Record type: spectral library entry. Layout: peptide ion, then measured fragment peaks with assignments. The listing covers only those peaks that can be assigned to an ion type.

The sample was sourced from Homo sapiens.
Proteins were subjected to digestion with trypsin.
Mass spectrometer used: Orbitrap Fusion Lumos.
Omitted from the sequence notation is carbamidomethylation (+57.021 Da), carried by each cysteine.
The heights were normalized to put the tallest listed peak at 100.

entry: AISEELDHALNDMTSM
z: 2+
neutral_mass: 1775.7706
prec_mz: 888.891
productMz: [150.058,157.133,185.128,189.086,237.090,401.206,654.809,895.420,966.450,1079.531,1193.569,1308.608]
int: [56,85,41,36,71,23,24,43,48,58,31,100]
ion: ["y1+","a2+","b2+","int(TS)","y2+","b4+","b12++","b8+","b9+","b10+","b11+","b12+"]
Confidence: 99%

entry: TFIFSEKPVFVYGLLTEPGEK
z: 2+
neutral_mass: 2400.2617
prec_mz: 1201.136
productMz: [169.133,197.129,221.128,249.122,258.144,261.159,263.138,284.123,344.196,362.207,412.218,430.229,443.266,477.232,491.261,509.277,559.275,578.296,660.325,663.345,707.338,725.352,773.404,835.438,853.446,943.506,950.496,1106.570,1192.615,1196.638,1205.643,1295.724,1352.704,1548.825,1676.933]
int: [3,4,26,42,7,7,19,9,10,30,5,100,8,5,5,6,8,6,13,8,8,9,10,4,5,8,5,13,5,5,10,7,7,60,6]
ion: ["int(PV-CO)","int(PV)","a2+","b2+","y2-H2O+","int(FI)","int(VY)","int(EPG)","b3-H2O+","b3+","y4-H2O+","y4+","int(PVFV)","int(IFSE)","b4-H2O+","b4+","y5+","b5-H2O+","y6+","int(PVFVYG)","b6-H2O+","b6+","y7+","b7-H2O+","b7+","y9+","b8+","y10+","p-NH3++","b10+","y11+","b11+","y12+","y14+","y15+"]
Confidence: 99%

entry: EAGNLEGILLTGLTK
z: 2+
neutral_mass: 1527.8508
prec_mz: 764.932
productMz: [129.102,147.112,172.071,173.092,183.076,201.087,228.134,243.109,243.135,248.161,272.161,284.197,285.157,300.155,354.141,355.125,361.246,372.152,385.243,414.198,418.266,457.239,467.226,468.214,485.237,501.303,519.314,596.271,597.253,632.399,654.273,745.483,858.568,915.587,1026.619,1044.629,1157.709,1271.763,1328.775]
int: [6,7,27,18,21,10,5,10,9,19,7,5,10,9,27,16,8,15,8,5,29,7,36,14,14,5,46,9,5,37,6,53,15,100,18,79,29,6,7]
ion: ["y1-H2O+","y1+","int(GN)","a2+","b2-H2O+","b2+","int(NL)","int(AGN)","int(LE)","y2+","int(LTG)","int(GIL)","int(GNL)","int(LEG)","b4-H2O+","b4-NH3+","y3+","b4+","int(LLTG)","int(GNLE)","y4+","a5+","b5-H2O+","b5-NH3+","b5+","y5-H2O+","y5+","b6-H2O+","b6-NH3+","y6+","b7-NH3+","y7+","y8+","y9+","y10-H2O+","y10+","y11+","y12+","y13+"]
Confidence: 99%